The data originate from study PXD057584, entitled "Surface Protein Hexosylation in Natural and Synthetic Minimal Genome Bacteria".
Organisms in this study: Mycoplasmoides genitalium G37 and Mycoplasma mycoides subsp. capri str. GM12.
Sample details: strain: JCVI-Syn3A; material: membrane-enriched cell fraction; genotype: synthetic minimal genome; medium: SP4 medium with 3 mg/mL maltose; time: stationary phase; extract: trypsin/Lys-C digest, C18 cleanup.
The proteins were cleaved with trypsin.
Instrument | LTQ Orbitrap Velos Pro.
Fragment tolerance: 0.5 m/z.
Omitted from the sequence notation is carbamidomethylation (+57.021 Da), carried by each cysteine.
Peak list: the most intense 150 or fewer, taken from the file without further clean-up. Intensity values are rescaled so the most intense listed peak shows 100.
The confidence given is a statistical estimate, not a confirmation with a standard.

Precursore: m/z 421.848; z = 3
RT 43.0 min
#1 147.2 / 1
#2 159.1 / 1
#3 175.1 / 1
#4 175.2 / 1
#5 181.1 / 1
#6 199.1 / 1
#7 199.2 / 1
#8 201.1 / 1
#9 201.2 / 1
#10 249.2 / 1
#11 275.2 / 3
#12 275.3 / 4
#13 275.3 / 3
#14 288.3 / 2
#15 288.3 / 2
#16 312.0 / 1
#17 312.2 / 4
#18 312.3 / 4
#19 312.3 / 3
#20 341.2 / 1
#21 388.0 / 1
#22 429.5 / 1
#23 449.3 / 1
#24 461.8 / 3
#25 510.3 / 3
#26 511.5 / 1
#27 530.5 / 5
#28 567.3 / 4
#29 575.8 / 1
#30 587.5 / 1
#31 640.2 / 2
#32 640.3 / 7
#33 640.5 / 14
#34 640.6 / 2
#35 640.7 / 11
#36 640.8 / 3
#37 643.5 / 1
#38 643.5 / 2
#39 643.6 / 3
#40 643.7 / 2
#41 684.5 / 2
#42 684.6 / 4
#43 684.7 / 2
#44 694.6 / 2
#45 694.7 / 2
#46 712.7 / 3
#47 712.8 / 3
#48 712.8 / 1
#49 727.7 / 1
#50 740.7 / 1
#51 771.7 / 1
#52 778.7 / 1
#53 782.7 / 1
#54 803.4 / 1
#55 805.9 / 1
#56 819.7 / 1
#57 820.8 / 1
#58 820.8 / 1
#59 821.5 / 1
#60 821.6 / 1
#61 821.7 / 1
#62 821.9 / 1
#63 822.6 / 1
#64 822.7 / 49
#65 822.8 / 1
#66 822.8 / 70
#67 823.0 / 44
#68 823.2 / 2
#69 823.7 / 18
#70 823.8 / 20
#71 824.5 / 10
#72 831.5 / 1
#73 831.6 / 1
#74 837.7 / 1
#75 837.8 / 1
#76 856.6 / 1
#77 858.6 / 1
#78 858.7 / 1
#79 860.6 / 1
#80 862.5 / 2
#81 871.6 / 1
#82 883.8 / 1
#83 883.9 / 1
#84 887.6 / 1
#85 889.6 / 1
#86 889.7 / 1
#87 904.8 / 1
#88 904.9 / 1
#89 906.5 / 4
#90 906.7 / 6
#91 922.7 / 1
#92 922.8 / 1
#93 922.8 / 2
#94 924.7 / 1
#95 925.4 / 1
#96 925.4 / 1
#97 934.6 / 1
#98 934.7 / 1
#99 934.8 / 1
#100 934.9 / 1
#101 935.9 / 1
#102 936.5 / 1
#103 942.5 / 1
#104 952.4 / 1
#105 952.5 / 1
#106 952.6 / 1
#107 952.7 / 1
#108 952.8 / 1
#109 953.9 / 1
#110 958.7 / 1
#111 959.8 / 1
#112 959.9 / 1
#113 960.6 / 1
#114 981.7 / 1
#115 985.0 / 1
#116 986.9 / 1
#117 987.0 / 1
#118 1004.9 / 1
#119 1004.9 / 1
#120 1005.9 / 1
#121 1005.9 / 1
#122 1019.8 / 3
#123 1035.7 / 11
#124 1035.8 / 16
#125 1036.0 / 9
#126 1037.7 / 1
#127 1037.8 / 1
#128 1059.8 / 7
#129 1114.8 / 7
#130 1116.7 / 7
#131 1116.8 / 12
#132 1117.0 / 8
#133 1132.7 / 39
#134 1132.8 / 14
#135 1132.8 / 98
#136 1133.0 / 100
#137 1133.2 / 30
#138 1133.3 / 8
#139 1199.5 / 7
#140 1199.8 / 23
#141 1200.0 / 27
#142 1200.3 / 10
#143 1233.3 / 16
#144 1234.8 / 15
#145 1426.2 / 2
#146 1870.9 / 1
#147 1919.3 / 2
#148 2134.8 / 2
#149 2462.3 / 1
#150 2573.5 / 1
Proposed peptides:
1. M(+15.99)PLSMTCDHR (prob. 30%)
2. MPLSM(+15.99)TCDHR (prob. 25%)
Localization is not certain.
What each peak is, assuming the first: y2 at 312.3 | y8^2+ at 510.3 | y7 at 906.5 | y9 at 1116.7